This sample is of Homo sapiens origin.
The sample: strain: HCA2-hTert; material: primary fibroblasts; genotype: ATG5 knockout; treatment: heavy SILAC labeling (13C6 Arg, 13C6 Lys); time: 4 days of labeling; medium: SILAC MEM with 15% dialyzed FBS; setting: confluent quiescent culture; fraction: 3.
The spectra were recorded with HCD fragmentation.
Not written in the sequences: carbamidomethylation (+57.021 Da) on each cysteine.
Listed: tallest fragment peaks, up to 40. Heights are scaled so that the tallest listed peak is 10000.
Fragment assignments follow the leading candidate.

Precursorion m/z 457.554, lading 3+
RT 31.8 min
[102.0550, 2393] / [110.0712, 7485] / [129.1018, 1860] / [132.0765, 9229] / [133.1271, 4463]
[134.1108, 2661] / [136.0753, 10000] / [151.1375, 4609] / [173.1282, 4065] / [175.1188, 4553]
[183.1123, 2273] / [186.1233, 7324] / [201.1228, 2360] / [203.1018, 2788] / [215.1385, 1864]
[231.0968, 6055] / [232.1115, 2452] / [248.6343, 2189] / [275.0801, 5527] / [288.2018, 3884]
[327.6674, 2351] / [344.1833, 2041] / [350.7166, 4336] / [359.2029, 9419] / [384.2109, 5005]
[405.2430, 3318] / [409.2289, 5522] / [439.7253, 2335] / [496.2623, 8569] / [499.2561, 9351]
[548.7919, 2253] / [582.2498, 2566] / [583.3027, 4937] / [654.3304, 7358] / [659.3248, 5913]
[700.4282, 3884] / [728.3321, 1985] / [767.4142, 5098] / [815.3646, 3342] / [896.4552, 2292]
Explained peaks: 175.1188 -> y1; 359.2029 -> y3; 496.2623 -> y4; 248.6343 -> y4++; 654.3304 -> y6; 327.6674 -> y6++; 767.4142 -> y7; 384.2109 -> y7++; 896.4552 -> y8; 499.2561 -> y9++; 548.7919 -> y10++; 275.0801 -> b2; 439.7253 -> y8-H2O++; 173.1282 -> int. VT-CO; 183.1123 -> int. VT-H2O; 201.1228 -> int. VT; 203.1018 -> int. TE-CO; 231.0968 -> int. TE; 344.1833 -> int. TEL; 102.0550 -> E immonium; 110.0712 -> H immonium
Interpretation: NCVTELASHPSR
Match confidence: 99%
Runners-up: -
PTMs: only the fixed ones
Chemical formula: C55H91N19O20S
Theoretical neutral mass: 1369.6408 Da
Matched intensity: 53%
Backbone bonds with an ion: 8 of 11
Organism: Homo sapiens
Observed mass: 1369.640 Da
Stretches of unproven order: N1-C2, A7-S8, P10-S11